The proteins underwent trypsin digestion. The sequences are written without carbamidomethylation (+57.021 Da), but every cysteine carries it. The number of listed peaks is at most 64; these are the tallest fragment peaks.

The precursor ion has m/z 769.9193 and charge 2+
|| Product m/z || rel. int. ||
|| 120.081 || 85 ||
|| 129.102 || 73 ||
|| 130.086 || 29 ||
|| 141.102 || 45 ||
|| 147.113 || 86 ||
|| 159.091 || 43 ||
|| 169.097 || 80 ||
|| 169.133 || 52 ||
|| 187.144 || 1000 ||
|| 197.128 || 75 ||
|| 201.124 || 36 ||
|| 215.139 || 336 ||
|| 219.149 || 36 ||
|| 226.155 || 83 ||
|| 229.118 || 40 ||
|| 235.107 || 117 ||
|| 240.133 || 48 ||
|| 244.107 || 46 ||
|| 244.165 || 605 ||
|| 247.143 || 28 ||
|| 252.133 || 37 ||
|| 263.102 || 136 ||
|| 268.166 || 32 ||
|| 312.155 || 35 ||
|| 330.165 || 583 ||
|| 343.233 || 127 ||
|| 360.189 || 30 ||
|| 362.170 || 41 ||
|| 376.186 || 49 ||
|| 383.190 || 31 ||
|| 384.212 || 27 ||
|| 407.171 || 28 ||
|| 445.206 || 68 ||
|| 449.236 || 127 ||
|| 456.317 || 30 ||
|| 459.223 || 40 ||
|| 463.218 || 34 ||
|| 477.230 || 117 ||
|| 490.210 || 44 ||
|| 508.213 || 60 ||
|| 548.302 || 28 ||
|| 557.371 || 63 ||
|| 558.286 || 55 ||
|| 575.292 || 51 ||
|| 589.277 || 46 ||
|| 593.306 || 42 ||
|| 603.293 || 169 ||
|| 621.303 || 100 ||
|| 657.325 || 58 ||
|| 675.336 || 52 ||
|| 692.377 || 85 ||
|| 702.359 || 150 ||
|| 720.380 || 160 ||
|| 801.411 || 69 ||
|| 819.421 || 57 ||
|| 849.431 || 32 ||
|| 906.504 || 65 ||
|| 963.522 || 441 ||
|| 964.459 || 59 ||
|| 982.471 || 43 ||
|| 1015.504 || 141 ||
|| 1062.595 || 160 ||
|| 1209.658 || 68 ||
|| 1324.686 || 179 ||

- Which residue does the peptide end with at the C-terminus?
  The residue is lysine (K).

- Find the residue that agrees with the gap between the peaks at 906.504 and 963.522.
  The gap amounts to 57.018; the matching residue is glycine (G) at residue mass 57.021.

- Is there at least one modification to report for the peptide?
  No reportable modification.

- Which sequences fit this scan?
  TLDFVGWYTLVPK [99%]

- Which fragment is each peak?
  immonium F = 120.08; y1-H2O = 129.10; y1-NH3 = 130.09; y1 = 147.11; immonium W = 159.09; a2 = 187.14; b2-H2O = 197.13; internal LD-CO = 201.12; b2 = 215.14; internal FV-CO = 219.15; y2-H2O = 226.16; internal LD = 229.12; internal DF-CO = 235.11; internal GW = 244.11; y2 = 244.17; internal FV = 247.14; internal DF = 263.10; b3-H2O = 312.16; b3 = 330.17; y3 = 343.23; internal DFV = 362.17; internal LDF = 376.19; internal GWY = 407.17; a4 = 449.24; y4 = 456.32; b4-H2O = 459.22; b4 = 477.23; y5 = 557.37; b5-H2O = 558.29; y7 = 906.50; y8 = 963.52; b8-H2O = 964.46; b8 = 982.47; y9 = 1062.60; y10 = 1209.66; y11 = 1324.69

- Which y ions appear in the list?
  y1, y2, y3, y4, y5, y7, y8, y9, y10 and y11.

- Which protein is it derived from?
  COP9 signalosome complex subunit 6 (SMACR_07365, A0A8S8ZQD8), residues 99 to 111.